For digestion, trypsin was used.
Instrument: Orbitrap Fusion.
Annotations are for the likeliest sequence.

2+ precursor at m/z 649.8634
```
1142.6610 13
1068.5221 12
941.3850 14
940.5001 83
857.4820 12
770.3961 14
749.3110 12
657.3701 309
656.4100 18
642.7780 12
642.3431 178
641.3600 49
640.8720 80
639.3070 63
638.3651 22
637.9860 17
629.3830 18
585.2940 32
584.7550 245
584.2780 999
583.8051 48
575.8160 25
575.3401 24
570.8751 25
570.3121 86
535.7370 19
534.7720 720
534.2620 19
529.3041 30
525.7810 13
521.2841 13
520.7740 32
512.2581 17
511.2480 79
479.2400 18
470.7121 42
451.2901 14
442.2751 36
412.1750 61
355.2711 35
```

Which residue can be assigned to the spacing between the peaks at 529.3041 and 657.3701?
The match is glutamine (Q): gap 128.0660, residue mass 128.0586.

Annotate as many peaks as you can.
y5 = 642.3431; y6 = 770.3961; y7 = 857.4820; b1 = 442.2751; b2 = 529.3041; b3 = 657.3701; b5 = 940.5001; b6 = 1068.5221; b6++ = 534.7720; b6-H2O++ = 525.7810; b7-NH3++ = 575.8160; a3 = 629.3830; precursor-H2O++ = 640.8720; precursor-NH3++ = 641.3600

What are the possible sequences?
[+304.2071]-HSQPWQVL
Confidence: 0.98

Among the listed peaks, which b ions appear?
b1, b2, b3, b5 and b6.